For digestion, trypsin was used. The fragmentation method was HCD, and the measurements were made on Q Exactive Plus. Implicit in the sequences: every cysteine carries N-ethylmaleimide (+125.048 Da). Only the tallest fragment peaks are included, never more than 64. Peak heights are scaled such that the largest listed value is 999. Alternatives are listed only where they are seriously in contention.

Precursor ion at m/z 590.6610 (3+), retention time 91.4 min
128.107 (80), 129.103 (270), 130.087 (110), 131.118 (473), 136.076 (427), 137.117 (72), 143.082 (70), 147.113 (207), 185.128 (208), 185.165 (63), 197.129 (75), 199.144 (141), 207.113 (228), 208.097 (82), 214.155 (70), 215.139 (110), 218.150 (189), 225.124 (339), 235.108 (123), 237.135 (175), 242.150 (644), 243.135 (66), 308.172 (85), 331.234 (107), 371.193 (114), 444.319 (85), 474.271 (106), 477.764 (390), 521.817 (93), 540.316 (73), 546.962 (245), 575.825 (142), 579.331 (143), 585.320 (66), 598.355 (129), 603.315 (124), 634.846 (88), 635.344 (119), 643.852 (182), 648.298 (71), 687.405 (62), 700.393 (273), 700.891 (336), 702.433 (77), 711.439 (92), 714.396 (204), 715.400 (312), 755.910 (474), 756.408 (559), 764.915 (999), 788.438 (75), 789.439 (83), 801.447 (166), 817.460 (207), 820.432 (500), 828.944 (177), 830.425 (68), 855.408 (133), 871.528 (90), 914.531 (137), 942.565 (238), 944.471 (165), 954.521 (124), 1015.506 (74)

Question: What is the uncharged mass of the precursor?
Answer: Multiplying (m/z − 1.00728) by 3 gives a neutral mass of 1768.961 Da.

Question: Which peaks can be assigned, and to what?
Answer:
147.113: y1 +K
218.150: y2 +A
331.234: y3 +L
444.319: y4 +L
687.405: y6 +NE
801.447: y7 +N
914.531: y8 +L
521.817: y9++ +K
579.331: y10++ +D
643.852: y11++ +E
700.393: y12++ +L
764.915: y13++ +Q(deam)
828.944: y14++ +Q
242.150: b2 +LQ
371.193: b3 +Q(deam)
129.103: y1-H2O
130.087: y1-NH3
634.846: y11-H2O++
635.344: y11-NH3++
755.910: y13-H2O++
756.408: y13-NH3++
820.432: y14-NH3++
225.124: b2-NH3
214.155: a2
185.128: int. LA
215.139: int. Q(deam)L-CO
243.135: int. Q(deam)L
700.891: y12++ iso1

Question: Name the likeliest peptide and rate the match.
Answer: LQQ(deam)LEDKLNNELLAK - 99%